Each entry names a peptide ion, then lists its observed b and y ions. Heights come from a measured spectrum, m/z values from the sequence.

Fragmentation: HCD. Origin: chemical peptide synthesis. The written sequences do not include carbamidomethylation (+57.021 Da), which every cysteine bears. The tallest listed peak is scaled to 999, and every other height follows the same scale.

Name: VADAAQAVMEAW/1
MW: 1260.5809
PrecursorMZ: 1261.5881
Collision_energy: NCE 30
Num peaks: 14
171.113 70 b2
205.097 40 y1
276.134 50 y2
286.140 180 b3
357.177 220 b4
405.177 10 y3
428.214 330 b5
536.217 30 y4
556.273 490 b6
627.310 999 b7
635.286 10 y5
726.378 340 b8
857.419 80 b9
986.461 50 b10

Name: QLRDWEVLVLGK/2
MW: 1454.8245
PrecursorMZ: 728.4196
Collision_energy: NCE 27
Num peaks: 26
147.113 260 y1
204.134 969 y2
242.150 20 b2
317.218 999 y3
398.251 20 b3
414.704 40 b6++
416.287 290 y4
464.238 370 b7++
513.278 80 b4
520.780 739 b8++
529.371 160 y5
570.314 290 b9++
607.848 20 y10++
626.856 40 b10++
628.439 90 y6
655.367 20 b11++
664.390 30 y11++
699.357 20 b5
828.400 180 b6
927.468 430 b7
943.561 40 y8
1040.552 659 b8
1058.588 20 y9
1139.621 909 b9
1252.705 549 b10
1309.726 190 b11

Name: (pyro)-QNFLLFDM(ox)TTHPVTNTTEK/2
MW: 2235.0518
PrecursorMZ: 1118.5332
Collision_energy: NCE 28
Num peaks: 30
147.113 120 y1
276.155 100 y2
373.151 609 b3
377.203 140 y3
478.251 110 y4
486.235 999 b4
592.294 110 y5
599.319 529 b5
688.330 150 y12++
693.341 230 y6
745.843 70 y13++
746.387 140 b6
792.410 40 y7
819.377 210 y14++
861.414 40 b7
875.919 170 y15++
889.463 849 y8
932.461 60 y16++
1005.996 20 y17++
1026.521 180 y9
1127.569 120 y10
1228.617 100 y11
1347.604 120 b11
1375.652 70 y12
1490.679 130 y13
1543.725 50 b13
1637.748 130 y14
1644.773 10 b14
1750.832 40 y15
1758.816 10 b15

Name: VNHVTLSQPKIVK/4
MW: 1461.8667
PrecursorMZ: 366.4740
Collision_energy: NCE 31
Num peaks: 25
147.113 779 y1
176.092 10 b3++
214.119 20 b2
246.181 220 y2
276.150 20 b5++
292.710 260 y5++
332.692 20 b6++
351.178 789 b3
359.265 230 y3
400.255 180 y7++
417.259 170 y11+++
450.246 170 b4
455.273 230 y12+++
456.797 130 y8++
487.360 130 y4
507.321 170 y9++
551.294 90 b5
556.856 80 y10++
584.413 999 y5
609.354 20 b11++
712.472 30 y6
751.410 100 b7
799.504 340 y7
912.588 70 y8
1013.635 20 y9

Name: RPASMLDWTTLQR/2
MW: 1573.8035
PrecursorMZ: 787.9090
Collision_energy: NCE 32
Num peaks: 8
175.119 357 y1
771.382 928 b7
804.436 999 y6
919.463 143 y7
1159.556 71 b10
1272.641 71 b11
1400.699 71 b12
1418.710 285 y12